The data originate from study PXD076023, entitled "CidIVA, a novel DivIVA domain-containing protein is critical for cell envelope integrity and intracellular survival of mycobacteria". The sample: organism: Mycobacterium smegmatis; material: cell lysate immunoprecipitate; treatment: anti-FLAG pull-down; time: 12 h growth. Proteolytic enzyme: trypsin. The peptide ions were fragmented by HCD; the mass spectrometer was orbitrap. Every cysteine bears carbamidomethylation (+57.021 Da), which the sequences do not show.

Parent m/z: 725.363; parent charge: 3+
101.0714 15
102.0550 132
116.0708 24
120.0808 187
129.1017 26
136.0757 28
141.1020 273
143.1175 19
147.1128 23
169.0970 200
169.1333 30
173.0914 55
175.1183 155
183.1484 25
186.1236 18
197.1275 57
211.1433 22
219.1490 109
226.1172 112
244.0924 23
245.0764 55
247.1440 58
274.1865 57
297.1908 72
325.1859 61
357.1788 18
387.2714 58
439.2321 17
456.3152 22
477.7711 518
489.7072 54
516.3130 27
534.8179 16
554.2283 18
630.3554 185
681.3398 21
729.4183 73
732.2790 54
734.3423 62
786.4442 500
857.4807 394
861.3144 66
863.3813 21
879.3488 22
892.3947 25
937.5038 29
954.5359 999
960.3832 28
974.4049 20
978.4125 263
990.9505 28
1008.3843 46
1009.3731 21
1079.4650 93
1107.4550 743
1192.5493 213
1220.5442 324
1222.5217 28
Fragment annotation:
mz,ion
102.0550,E immonium
120.0808,F immonium
141.1020,internal-PA-CO
169.0970,internal-PA
175.1183,y1
183.1484,internal-LP-CO
211.1433,internal-LP
219.1490,a2
226.1172,internal-PAG
244.0924,internal-NE
245.0764,internal-ED
247.1440,b2
274.1865,y2
325.1859,internal-PAGV
387.2714,y3
477.7711,y9²⁺
489.7072,b8²⁺
516.3130,y4
554.2283,b9²⁺
630.3554,y5
729.4183,y6
734.3423,b6
786.4442,y7
857.4807,y8
863.3813,b7
937.5038,y9-NH3
954.5359,y9
978.4125,b8
1079.4650,a9
1107.4550,b9
1192.5493,a10
1220.5442,b10
Suggested sequence: VFSREDEDELPAGVNELVR, probability 0.99
PTMs: none
Elemental formula: C93H148N26O34
Monoisotopic mass: 2173.0651 Da
Intensity explained: 88%
Bonds covered: 14 of 18
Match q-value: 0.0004
Neutral mass: 2173.067 Da
Stretches of unproven order: V1-F2, S3-D6